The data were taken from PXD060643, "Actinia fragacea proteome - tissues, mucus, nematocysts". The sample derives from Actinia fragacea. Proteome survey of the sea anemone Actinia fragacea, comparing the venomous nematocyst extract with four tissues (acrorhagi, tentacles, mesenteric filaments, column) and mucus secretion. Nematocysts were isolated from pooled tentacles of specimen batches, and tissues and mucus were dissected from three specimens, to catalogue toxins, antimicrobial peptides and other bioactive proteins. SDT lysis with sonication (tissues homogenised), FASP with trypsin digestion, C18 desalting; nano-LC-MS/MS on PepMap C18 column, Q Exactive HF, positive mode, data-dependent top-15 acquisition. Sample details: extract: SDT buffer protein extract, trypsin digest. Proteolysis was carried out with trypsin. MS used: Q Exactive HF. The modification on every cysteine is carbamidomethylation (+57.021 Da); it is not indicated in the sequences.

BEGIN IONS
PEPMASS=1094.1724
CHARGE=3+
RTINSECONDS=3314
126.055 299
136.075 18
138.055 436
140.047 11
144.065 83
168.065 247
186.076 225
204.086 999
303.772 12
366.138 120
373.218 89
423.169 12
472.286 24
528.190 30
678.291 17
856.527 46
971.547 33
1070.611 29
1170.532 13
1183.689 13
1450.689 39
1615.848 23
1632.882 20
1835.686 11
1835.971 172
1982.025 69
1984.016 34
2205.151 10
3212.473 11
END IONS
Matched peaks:
Imm-Y 136.075
HexNAc fragment oxonium 138.055
HexNAc fragment oxonium 144.065
HexNAc-2H2O oxonium 168.065
HexNAc-H2O oxonium 186.076
HexNAc oxonium 204.086
HexHexNAc oxonium 366.138
y3 373.218
y4 472.286
Hex2HexNAc oxonium 528.190
y8 856.527
y9 971.547
y10 1070.611
y11 1183.689
Y0 1632.882
Y1 1835.971
Y1+Fuc 1982.025
Peptide matches:
* YN[Glycan:HexNAc5Hex3Fuc1]ATLVDGTLLVPTR (high)
Formula: C137H226N24O67
Error: -1.9 ppm
Bond coverage: 6 of 14
From protein: peptidylprolyl isomerase (LOC116307798, A0A6P8J857)
Residues: 61-75